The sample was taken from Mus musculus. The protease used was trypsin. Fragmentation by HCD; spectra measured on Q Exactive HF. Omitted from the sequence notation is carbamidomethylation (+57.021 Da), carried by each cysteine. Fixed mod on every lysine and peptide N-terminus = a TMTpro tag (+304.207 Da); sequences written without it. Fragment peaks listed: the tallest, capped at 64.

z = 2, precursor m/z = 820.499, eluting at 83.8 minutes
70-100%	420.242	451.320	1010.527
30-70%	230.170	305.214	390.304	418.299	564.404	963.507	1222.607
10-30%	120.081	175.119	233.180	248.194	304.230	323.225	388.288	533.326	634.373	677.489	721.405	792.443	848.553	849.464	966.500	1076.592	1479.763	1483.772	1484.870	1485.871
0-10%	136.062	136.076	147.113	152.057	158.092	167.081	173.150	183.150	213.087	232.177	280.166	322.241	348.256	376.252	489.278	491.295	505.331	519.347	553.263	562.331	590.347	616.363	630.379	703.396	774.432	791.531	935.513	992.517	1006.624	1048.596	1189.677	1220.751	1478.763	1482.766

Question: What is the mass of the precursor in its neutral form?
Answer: It comes to 1638.983 Da, via (m/z − 1.00728) × 2.

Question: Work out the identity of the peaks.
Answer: 305.214 cleaved tag, 420.242 b1+, 451.320 y1+, 505.331 a2+, 533.326 b2+, 564.404 y2+, 616.363 b3-H2O+, 634.373 b3+, 677.489 y3+, 703.396 b4-H2O+, 721.405 b4+, 774.432 b5-H2O+, 791.531 y4+, 792.443 b5+, 848.553 y5+, 849.464 b6+, 935.513 a7+, 963.507 b7+, 1006.624 y7+, 1048.596 a8+, 1076.592 b8+, 1189.677 b9+, 1220.751 y9+

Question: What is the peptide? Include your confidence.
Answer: DLTSAGNLLK
Posterior probability: 99%

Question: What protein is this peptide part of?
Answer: Spectrin alpha chain, erythrocytic 1 (Spta1, P08032), residues 1636 to 1645.